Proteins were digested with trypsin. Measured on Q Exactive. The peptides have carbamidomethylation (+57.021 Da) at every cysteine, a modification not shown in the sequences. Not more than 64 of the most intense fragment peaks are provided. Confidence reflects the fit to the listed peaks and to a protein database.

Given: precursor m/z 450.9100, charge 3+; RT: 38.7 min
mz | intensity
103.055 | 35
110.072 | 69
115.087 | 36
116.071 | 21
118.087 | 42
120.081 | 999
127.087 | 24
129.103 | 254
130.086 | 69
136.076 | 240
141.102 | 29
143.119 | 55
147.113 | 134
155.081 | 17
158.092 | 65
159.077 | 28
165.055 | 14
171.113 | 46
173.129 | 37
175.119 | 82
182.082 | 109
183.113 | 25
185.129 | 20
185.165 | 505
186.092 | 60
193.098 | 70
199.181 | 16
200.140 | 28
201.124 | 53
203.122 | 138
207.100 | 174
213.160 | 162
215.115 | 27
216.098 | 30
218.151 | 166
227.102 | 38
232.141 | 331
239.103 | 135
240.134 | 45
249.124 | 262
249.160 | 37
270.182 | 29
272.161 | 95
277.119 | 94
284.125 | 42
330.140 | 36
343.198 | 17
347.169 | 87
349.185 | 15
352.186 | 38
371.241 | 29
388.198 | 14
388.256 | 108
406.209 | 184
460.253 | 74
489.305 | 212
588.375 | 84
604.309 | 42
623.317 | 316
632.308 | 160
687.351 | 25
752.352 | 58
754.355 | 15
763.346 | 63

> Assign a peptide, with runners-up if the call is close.
  KGYGPEMVTGLAK | 99%

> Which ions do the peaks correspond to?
{"129.103": "y1-H2O", "136.076": "imm(Y)", "489.305": "y5", "406.209": "b4", "218.151": "y2", "632.308": "b6", "147.113": "y1", "388.256": "y4", "272.161": "internal TGL", "588.375": "y6", "130.086": "y1-NH3", "763.346": "b7", "201.124": "y2-NH3", "604.309": "a6", "284.125": "internal GPE", "200.140": "y2-H2O", "343.198": "internal TGLA", "349.185": "b3", "388.198": "b4-H2O"}

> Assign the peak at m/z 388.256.
m/z 388.256: y4, the last 4 residues (GLAK), charge 1+.

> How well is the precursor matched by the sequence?
Error in ppm: +5.1 (calculated m/z 450.9077).

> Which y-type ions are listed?
y1, y2, y4, y5 and y6.